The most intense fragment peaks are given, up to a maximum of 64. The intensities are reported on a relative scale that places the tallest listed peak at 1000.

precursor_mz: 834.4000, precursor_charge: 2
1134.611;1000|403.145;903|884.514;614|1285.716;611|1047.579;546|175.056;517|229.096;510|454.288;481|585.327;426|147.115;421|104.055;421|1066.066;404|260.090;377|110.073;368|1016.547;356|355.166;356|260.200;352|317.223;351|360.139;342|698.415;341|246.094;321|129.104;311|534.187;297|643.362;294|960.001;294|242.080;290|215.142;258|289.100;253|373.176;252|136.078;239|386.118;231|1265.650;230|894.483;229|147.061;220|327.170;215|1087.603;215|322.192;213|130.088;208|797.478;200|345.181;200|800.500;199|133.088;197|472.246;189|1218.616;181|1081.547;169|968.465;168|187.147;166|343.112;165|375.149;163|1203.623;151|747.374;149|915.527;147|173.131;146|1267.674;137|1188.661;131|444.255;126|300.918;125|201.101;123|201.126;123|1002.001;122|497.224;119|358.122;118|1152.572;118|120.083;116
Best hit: [+43.0058]-MNNMSYSVLMHGLK
Certainty: 0.90
Runners-up: nothing close
Modified residues: carbamylation on the N-terminus | Precursor mass error: +13.5 ppm | Neutral mass: 1666.785 Da | Residues whose order the peaks leave open: none
Peak identities: 147.115: y1, 260.200: y2, 317.223: y3, 454.288: y4, 585.327: y5, 698.415: y6, 797.478: y7, 884.514: y8, 1047.579: y9, 1134.611: y10, 1265.650: y11, 747.374: y13++, 175.056: b1, 289.100: b2, 403.145: b3, 534.187: b4, 129.104: y1-H2O, 130.088: y1-NH3, 386.118: b3-NH3, 147.061: a1, 375.149: a3, 201.101: int. NN-CO, 229.096: int. NN, 246.094: int. NM, 360.139: int. NNM, 104.055: imm(M), 110.073: imm(H), 136.078: imm(Y)

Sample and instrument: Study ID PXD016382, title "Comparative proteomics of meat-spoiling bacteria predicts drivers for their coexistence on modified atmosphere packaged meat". The proteins were cleaved with trypsin. These are HCD spectra acquired on Q Exactive HF-X.